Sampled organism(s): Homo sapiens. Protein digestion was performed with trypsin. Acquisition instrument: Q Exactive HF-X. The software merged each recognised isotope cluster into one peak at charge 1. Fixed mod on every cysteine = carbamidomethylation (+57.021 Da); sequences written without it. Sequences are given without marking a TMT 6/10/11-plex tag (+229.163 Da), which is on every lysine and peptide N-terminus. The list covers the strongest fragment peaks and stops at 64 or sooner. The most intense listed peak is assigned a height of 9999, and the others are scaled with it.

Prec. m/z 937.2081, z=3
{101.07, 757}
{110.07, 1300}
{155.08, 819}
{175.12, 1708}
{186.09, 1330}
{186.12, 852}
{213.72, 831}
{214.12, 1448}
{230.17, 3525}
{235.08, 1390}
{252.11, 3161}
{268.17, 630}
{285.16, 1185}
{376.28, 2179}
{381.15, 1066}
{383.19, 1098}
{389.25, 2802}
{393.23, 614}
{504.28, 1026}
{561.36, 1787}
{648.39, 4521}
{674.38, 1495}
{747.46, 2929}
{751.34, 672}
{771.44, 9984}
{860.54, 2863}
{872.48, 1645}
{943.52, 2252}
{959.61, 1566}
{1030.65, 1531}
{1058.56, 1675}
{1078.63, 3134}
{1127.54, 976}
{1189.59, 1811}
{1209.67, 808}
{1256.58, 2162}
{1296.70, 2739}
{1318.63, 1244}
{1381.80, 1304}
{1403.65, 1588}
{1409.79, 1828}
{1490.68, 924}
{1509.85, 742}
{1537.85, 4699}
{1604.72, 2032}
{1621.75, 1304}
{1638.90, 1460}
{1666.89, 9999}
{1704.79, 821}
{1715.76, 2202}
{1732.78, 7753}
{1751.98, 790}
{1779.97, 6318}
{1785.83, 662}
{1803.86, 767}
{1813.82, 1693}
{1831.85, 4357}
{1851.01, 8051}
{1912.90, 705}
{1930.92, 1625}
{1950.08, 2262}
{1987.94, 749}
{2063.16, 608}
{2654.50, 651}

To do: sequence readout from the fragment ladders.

Charge 3+ and m/z 937.2081 put the neutral mass of the precursor at 2808.602 Da.

Reading the y ions from the C-terminus, with water plus a proton (19.018) as the start:
y1 376.28: +357.26 = K(+229.16)
y3 561.36: +185.08 = possibly A + N, or G + Q (order not shown)
y4 648.39: +87.03 = S
y5 747.46: +99.07 = V
y6 860.54: +113.08 = L/I
y7 959.61: +99.07 = V
y8 1030.65: +71.04 = A
Step from the final y ion to the whole peptide (MH+): 1778.96 = a gap, not read here

Stepping through the b ions from the N-terminus, beginning from a proton (1.007):
b1 393.23: +392.22 = Y with the terminal +229.16
b? 1078.63: +685.40 = a gap, not read here
b? 1209.67: +131.04 = M
b? 1296.70: +87.03 = S
b? 1409.79: +113.09 = L/I
b? 1537.85: +128.06 = Q
b? 1666.89: +129.04 = E
b? 1779.97: +113.08 = L/I
b? 1851.01: +71.04 = A
b? 1950.08: +99.07 = V
b? 2063.16: +113.08 = L/I

What the steps support is Y[685.40 Da]MSLQELAVLVS[185.08 Da]K; they leave the rest open. Each L may be isoleucine.

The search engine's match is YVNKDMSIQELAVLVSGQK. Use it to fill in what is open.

- VNK[TMT6plex]D: calculated 685.396, observed 685.40
- GQ: calculated 185.080, observed 185.08
Whole peptide: calculated 2808.603 Da, measured 2808.602.

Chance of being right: 0.99
Explained peaks:
1666.89 b10+
1851.01 b12+
1779.97 b11+
1537.85 b9+
648.39 y4+
230.17 whole tag
1078.63 b5+
747.46 y5+
860.54 y6+
1296.70 b7+
1950.08 b13+
376.28 y1+
1409.79 b8+
561.36 y3+
959.61 y7+
1030.65 y8+
1638.90 a10+
214.12 int. VN
186.09 int. GQ
1381.80 a8+
186.12 int. VN-CO
1209.67 b6+
1751.98 a11+
101.07 imm(Q)
1509.85 a9+
393.23 b1+
2063.16 b14+